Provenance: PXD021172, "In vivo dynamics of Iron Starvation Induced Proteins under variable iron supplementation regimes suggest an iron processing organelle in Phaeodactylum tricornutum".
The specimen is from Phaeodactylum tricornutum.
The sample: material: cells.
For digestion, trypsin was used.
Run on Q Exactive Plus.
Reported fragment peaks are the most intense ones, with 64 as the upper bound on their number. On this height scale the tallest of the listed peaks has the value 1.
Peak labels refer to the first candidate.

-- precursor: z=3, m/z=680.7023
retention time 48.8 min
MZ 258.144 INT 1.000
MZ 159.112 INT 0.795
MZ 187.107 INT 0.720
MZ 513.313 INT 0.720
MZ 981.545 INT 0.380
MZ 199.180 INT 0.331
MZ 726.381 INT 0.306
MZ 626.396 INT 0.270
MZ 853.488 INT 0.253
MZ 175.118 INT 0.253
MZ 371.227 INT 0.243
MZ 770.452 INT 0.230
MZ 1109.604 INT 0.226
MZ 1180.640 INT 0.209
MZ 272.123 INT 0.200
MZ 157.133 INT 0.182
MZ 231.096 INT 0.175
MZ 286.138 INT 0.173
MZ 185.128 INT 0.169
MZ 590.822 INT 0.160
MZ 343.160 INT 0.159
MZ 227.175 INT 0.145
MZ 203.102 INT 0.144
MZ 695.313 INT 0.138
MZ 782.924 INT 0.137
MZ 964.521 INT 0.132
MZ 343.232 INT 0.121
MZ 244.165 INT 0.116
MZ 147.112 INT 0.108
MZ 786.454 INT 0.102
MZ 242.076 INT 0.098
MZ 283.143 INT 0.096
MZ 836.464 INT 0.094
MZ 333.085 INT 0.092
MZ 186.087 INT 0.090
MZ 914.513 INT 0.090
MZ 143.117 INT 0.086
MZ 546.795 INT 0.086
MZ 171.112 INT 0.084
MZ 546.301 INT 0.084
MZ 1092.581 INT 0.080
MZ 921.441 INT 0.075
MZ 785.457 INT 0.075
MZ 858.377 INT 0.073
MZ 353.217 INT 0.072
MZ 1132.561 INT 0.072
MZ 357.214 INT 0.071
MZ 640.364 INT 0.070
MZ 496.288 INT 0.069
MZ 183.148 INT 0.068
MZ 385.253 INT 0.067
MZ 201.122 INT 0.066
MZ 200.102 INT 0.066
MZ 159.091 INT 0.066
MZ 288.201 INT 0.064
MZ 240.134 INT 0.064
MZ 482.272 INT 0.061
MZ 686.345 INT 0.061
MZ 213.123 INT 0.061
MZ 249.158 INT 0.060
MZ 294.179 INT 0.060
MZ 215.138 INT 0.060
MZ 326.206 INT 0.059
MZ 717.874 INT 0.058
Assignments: nothing assigned
Best candidate: unassigned